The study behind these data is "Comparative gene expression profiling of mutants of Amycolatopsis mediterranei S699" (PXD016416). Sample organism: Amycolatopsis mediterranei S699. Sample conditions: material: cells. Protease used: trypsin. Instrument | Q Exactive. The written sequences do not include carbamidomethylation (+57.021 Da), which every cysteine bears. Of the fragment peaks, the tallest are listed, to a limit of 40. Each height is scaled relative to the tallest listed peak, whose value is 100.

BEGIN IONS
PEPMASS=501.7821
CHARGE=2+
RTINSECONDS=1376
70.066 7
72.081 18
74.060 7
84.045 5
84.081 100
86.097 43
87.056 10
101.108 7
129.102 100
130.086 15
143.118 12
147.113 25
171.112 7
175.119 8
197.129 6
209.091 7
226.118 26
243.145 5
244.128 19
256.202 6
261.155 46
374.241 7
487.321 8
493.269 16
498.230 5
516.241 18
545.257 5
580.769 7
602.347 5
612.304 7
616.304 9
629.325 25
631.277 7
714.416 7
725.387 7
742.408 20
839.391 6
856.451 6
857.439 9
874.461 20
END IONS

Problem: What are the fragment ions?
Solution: 129.102 [y1-H2O+], 84.081 [immonium K-NH3], 261.155 [y2+], 86.097 [immonium L/I], 629.325 [b6+], 147.113 [y1+], 742.408 [b7+], 874.461 [y8+], 244.128 [y2-NH3+], 516.241 [b5+], 493.269 [p-NH3++], 130.086 [y1-NH3+], 87.056 [immonium N], 857.439 [y8-NH3+], 487.321 [y4+], 714.416 [a7+], 612.304 [b6-NH3+], 101.108 [a1+], 74.060 [immonium T], 725.387 [b7-NH3+], 374.241 [y3+], 856.451 [b8+], 498.230 [b5-H2O+], 243.145 [y2-H2O+], 602.347 [y5+]

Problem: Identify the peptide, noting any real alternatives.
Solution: {"KGNTDLINK": "near certain"}

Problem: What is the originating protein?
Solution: ABC transporter substrate-binding protein (RAM_46490, A0A9R0P7F7), residues 216 to 224.